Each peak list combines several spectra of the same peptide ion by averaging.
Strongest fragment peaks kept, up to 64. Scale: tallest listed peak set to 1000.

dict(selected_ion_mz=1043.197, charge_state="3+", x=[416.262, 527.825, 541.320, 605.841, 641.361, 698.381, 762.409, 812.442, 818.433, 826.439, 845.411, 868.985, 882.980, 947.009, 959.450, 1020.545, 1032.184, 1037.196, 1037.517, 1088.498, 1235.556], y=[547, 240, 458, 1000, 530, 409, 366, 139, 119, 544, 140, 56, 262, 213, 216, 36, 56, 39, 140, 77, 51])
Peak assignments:
ion	m/z
y3	416.262
y7	845.411
y8	959.450
y9	1088.498
y10	1235.556
b7(2+)	541.320
b8(2+)	605.841
b9(2+)	641.361
b10(2+)	698.381
b11(2+)	762.409
b12(2+)	826.439
b13(2+)	882.980
b14(2+)	947.009
b15(2+)	1020.545
prec-18(3+)	1037.196
prec-17(3+)	1037.517
Call: [iTRAQ4plex]-QK[iTRAQ4plex]GTQLHEANQQLQFENNAEDLQR - 0.99
Modifications: an iTRAQ 4-plex tag on the N-terminus and an iTRAQ 4-plex tag on K2 | Elemental formula: C126[13C]6H211N41[15N]2O45 | Matched intensity: 89% | Bonds covered: 12 of 23 | Residues whose order the peaks leave open: Q1-H7, N18-D21, L22-R24

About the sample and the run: Sample source (organism): Plasmodium falciparum. MS2 fragmentation method: HCD.